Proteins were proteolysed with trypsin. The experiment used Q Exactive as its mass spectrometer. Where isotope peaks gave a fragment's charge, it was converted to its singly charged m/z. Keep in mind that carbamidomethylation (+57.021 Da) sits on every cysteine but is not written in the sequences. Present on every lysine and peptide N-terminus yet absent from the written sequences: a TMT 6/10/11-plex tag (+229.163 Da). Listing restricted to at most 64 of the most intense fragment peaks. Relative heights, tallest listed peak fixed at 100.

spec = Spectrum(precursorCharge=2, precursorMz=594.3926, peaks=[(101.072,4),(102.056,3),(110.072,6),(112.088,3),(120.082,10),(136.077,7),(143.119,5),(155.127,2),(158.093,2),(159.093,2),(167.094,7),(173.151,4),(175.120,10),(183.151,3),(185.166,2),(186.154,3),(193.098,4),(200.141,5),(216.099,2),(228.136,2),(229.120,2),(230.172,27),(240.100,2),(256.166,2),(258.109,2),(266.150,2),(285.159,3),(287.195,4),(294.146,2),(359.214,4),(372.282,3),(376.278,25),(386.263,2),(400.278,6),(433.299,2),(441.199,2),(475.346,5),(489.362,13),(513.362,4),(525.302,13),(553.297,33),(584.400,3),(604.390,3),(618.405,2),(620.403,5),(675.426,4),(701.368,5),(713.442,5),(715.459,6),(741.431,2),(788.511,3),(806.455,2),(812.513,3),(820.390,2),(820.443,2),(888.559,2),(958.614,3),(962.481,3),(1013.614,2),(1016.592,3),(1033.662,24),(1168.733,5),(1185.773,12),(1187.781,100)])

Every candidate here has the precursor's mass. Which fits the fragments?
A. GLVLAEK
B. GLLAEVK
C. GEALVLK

Answer: B (GLLAEVK). The matched b and y ions number 5 for A, 11 for B and 4 for C.

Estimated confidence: very likely
Peak labels: imm(E) 102.06, intact tag 230.17, b_1 287.20, a_2 372.28, y_1 376.28, b_2 400.28, y_2 475.35, b_3 513.36, b_4 584.40, y_3 604.39, y_4 675.43, b_5 713.44, y_5 788.51, b_6 812.51, precursor 1187.78